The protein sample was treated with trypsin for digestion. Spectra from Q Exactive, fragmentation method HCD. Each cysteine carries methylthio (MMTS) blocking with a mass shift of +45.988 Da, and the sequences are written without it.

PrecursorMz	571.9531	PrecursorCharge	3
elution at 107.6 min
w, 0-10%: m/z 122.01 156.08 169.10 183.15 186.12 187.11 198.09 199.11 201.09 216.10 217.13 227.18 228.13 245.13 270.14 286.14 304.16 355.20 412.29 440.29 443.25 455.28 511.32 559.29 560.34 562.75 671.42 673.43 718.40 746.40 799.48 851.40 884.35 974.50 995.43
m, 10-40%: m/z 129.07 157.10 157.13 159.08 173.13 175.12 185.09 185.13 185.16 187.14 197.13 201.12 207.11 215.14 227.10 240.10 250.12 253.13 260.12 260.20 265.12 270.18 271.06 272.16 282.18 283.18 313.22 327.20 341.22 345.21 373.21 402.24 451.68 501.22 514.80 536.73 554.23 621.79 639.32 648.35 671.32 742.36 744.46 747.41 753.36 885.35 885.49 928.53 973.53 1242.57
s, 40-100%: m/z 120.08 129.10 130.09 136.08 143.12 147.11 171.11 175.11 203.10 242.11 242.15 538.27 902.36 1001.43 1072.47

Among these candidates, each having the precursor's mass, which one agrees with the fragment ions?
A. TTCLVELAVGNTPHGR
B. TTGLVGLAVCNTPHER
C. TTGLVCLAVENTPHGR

Answer: B, TTGLVGLAVCNTPHER. Matched b and y ions stand at 2 for A, 17 for B and 7 for C.

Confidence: secure, 99%
Peak assignments: 175.12: y1 +R, 304.16: y2 +E, 538.27: y4 +PH, 639.32: y5 +T, 753.36: y6 +N, 902.36: y7 +C, 451.68: y7^2+, 1001.43: y8 +V, 501.22: y8^2+, 1072.47: y9 +A, 536.73: y9^2+, 1242.57: y11 +GL, 621.79: y11^2+, 671.32: y12^2+ +V, 203.10: b2 +TT, 260.12: b3 +G, 373.21: b4 +L, 884.35: y7-H2O, 185.09: b2-H2O, 242.11: b3-H2O, 355.20: b4-H2O, 175.11: a2, 345.21: a4, 242.15: int(GLA), 270.18: int(GLV), 272.16: int(TGL), 327.20: int(GLVG), 341.22: int(VGLA)